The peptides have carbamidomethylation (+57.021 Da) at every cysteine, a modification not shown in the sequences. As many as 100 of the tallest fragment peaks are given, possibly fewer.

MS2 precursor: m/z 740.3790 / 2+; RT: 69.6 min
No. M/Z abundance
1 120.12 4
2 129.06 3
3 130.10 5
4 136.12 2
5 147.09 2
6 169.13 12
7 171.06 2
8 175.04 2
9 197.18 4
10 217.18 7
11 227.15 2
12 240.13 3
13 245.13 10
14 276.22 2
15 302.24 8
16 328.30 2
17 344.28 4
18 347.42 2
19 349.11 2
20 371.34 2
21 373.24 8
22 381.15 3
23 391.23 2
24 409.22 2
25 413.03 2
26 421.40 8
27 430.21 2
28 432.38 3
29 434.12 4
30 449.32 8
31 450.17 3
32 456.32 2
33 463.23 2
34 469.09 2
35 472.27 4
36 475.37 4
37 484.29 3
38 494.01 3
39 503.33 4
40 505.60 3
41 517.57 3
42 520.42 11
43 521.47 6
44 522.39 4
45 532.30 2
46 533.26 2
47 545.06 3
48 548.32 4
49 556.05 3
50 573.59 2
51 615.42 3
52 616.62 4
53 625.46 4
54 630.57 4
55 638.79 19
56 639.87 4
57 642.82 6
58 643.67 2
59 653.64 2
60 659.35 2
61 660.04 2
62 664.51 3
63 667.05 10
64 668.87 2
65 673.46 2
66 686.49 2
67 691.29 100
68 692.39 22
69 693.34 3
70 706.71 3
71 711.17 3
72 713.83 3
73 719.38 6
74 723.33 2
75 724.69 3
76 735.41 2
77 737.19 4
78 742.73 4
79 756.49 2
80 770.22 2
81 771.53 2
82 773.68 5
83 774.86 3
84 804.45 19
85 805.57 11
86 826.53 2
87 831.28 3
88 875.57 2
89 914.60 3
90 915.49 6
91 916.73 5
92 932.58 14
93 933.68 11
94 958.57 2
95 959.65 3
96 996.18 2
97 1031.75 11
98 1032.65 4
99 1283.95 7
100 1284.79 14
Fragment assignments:
276.22 y2
347.42 y3
691.29 y7
804.45 y8
932.58 y9
1031.75 y10
638.79 y12 2+
667.05 y13 2+
302.24 b3
449.32 b4
548.32 b5
673.46 y7-H2O
914.60 y9-H2O
915.49 y9-NH3
659.35 b6-NH3
771.53 b7-H2O
958.57 b9-NH3
421.40 a4
520.42 a5
450.17 b4 iso1
692.39 y7 iso1
805.57 y8 iso1
1032.65 y10 iso1
Proposed peptides:
1. FGPFVQLGEASAEK	near certain
PTMs: none; Chemical formula: C68H102N16O21; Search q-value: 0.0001; Species: Methylorubrum extorquens; Measured neutral mass: 1478.743 Da

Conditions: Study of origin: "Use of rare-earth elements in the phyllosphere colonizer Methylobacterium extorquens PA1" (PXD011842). The sample was sourced from Methylorubrum extorquens PA1. Sample details: strain: PA1; material: bacterial cells. The enzyme used for digestion was trypsin. Instrument and fragmentation method: Orbitrap Fusion, HCD. MS2 resolution: low (0.5 m/z tolerance).